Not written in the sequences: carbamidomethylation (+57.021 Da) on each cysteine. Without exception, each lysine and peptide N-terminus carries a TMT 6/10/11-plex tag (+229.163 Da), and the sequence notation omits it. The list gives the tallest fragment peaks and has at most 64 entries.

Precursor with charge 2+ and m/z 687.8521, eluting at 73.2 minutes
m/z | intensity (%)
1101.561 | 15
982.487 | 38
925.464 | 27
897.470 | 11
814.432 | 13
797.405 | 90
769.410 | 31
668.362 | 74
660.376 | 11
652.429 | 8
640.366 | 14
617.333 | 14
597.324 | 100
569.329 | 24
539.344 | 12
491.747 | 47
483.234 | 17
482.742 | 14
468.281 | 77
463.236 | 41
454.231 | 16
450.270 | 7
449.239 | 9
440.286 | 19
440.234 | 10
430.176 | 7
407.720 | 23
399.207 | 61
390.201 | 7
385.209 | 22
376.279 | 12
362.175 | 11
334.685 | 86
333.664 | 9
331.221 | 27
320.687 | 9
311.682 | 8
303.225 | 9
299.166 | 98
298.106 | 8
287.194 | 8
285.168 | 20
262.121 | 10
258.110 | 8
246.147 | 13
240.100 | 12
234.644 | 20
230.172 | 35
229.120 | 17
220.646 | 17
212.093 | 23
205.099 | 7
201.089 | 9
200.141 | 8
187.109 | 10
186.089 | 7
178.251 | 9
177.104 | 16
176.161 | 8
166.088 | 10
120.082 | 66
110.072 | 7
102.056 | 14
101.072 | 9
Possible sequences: {"THEAEQGFNL": "99%"}
Calculated monoisotopic mass: 1373.6778 Da; Explained intensity: 66%; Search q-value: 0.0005; Protein match: Reductive dehalogenase (Dhaf_0713, B8FVZ1); Taxon: Desulfitobacterium hafniense; Peptide ends: one end was not made by the enzyme; Order not shown by the fragments: N9-L10
Assignments: 597.324 b3+ | 797.405 b5+ | 468.281 b2+ | 668.362 b4+ | 120.082 imm(F) | 399.207 b5++ | 491.747 b7++ | 463.236 b6++ | 982.487 b7+ | 230.172 intact tag | 769.410 a5+ | 925.464 b6+ | 331.221 b1+ | 569.329 a3+ | 440.286 a2+ | 229.120 y2-NH3+ | 483.234 b7-NH3++ | 177.104 int(GF-CO) | 454.231 b6-H2O++ | 102.056 imm(E) | 640.366 a4+ | 482.742 b7-H2O++ | 246.147 y2+ | 240.100 int(EQ-H2O) | 897.470 a6+ | 262.121 int(FN) | 101.072 imm(Q) | 303.225 a1+ | 201.089 int(EA) | 258.110 int(EQ) | 450.270 b2-H2O+ | 110.072 imm(H) | 205.099 int(GF) | 390.201 b5-H2O++ | 186.089 int(QG)

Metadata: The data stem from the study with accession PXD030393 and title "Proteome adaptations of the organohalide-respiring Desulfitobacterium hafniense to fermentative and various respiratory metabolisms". Species of origin: Desulfitobacterium hafniense DCB-2. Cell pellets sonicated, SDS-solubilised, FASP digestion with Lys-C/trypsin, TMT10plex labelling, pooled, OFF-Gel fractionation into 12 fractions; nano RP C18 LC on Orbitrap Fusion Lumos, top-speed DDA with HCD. Enzymatic digestion was performed using trypsin. For these measurements the instrument was Orbitrap Fusion Lumos and fragmentation was done by HCD.